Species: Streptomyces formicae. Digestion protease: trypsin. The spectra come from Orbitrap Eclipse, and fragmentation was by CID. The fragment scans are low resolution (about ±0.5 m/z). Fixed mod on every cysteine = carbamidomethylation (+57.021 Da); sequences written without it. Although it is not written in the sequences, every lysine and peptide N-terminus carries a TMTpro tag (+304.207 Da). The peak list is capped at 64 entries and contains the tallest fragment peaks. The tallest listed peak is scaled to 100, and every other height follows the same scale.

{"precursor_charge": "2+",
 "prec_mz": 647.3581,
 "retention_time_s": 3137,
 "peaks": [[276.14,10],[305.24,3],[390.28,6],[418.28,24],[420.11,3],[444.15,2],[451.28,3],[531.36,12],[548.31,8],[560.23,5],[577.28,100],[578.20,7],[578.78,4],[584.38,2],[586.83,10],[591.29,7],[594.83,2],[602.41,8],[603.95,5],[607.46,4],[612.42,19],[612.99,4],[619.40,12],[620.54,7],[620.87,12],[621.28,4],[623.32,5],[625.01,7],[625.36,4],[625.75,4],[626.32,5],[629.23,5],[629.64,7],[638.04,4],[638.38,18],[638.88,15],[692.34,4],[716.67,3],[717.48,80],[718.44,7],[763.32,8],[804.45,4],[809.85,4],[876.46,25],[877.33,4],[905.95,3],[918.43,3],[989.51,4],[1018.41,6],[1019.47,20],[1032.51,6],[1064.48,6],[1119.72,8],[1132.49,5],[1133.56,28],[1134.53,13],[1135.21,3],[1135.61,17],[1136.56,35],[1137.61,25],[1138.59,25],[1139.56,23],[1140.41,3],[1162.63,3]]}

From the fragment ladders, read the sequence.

Given a precursor m/z of 647.3581 and a charge of 2+, the neutral mass equals 1292.702 Da.

In the y series, reading runs from the C-terminus and begins at water plus a proton (19.018):
y? 577.28: +558.26 = a gap that this step does not resolve
y? 692.34: +115.06 = D
y? 763.32: +70.98 = A
y? 876.46: +113.14 = L/I
Subtract the last y ion from the whole peptide (MH+): 417.25 = L/I with the terminal +304.21

b ions in order from the N-terminus, measured from a proton (1.007):
b1 418.28: +417.27 = L/I with the terminal +304.21
b2 531.36: +113.08 = L/I
b3 602.41: +71.05 = A
b4 717.48: +115.07 = D
b5 804.45: +86.97 = S
b6 918.43: +113.98 = N
b7 1032.51: +114.08 = N
b8 1119.72: +87.21 = S
Step from the last b ion to MH+ less water: 155.98 = R

The assignment is LLADSNNSR, and calculation gives its mass as 1292.701 Da. The ladders do not distinguish L from I.

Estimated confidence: 0.99
Fragment annotation: 577.28 = y5; 692.34 = y6 +D; 763.32 = y7 +A; 876.46 = y8 +L; 418.28 = b1 +L; 531.36 = b2 +L; 602.41 = b3 +A; 717.48 = b4 +D; 804.45 = b5 +S; 918.43 = b6 +N; 1032.51 = b7 +N; 1119.72 = b8 +S; 560.23 = y5-NH3; 584.38 = b3-H2O; 390.28 = a1; 638.38 = precursor-H2O++; 578.20 = y5 13C; 718.44 = b4 13C; 877.33 = y8 13C